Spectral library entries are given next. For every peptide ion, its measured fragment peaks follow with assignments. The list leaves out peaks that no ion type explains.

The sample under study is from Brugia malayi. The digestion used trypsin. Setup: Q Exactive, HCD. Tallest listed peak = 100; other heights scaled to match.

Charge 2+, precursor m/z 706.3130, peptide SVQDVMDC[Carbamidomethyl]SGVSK
101.071	24	immonium Q
104.053	9	immonium M
129.102	22	y1-H2O
130.086	10	y1-NH3
133.043	8	immonium C(cam)
147.112	15	y1
159.112	100	a2
169.097	4	b2-H2O
187.107	29	b2
215.102	5	int DV
216.097	6	int QD-CO
216.134	7	y2-H2O
234.144	31	y2
244.092	35	int QD
244.128	5	int SGV
247.074	6	int MD
248.069	6	int C[Carbamidomethyl]S
276.065	5	int DC[Carbamidomethyl]
287.079	4	int C[Carbamidomethyl]SG-H2O
298.139	8	b3-NH3
305.090	9	int C[Carbamidomethyl]SG
315.165	9	b3
333.213	5	y3
343.160	14	int VQD
390.233	10	y4
407.103	4	int MDC[Carbamidomethyl]
412.181	4	b4-H2O
420.117	4	int DC[Carbamidomethyl]SG
430.192	16	b4
477.265	11	y5
501.266	5	a5
511.251	6	b5-H2O
529.260	7	b5
604.256	20	y11-H2O++
613.261	13	y11++
637.296	20	y6
752.322	30	y7
883.363	53	y8
982.431	16	y9
1097.457	20	y10
1208.493	5	y11-NH3
1225.516	8	y11
Estimated confidence: very high, 99%